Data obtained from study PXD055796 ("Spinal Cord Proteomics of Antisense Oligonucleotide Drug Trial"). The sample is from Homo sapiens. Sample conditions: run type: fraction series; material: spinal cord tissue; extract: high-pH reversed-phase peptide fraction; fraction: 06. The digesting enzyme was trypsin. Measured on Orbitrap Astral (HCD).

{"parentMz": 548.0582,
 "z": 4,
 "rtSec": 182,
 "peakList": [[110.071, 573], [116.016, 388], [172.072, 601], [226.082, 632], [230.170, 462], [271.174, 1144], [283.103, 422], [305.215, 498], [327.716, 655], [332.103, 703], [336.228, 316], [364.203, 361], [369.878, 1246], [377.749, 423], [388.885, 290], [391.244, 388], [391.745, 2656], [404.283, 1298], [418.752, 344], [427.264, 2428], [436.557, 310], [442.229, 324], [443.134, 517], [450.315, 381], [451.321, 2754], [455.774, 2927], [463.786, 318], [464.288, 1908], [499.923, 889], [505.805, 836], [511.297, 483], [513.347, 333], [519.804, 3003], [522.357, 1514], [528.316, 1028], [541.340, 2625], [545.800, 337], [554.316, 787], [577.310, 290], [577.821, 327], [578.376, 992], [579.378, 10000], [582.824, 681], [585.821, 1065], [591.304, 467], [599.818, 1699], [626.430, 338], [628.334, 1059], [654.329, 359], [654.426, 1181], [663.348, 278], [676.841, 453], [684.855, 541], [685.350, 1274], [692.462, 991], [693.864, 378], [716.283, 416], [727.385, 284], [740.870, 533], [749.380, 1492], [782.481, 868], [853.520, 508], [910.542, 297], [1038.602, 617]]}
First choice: [TMTpro]-VHIQAGQC[Carbamidomethyl]GNQIGAK[TMTpro]
Confidence: tentative
Competing matches: [TMTpro]-VHLQAGQC[Carbamidomethyl]GNQIGAK[TMTpro] - tentative
The I/L forms fit the peaks equally well.
Annotation for the leading candidate: y1 (451.321), y2 (522.357), y3 (579.378), y4 (692.462), b1 (404.283), b2 (541.340), b2^2 (271.174), b3 (654.426), b3^2 (327.716), b4 (782.481), b4^2 (391.745), b5 (853.520), b5^2 (427.264), b6 (910.542), b6^2 (455.774), b7 (1038.602), b7^2 (519.804), b8^2 (599.818), b9^2 (628.334), b10^2 (685.350), b11^2 (749.380), b5-17^2 (418.752), b8-17^2 (591.304), b10-17^2 (676.841), b11-17^2 (740.870), a2 (513.347), a3 (626.430), internal-GN (172.072), internal-C[Carbamidomethyl]GN (332.103), H immonium (110.071), tag ion (305.215)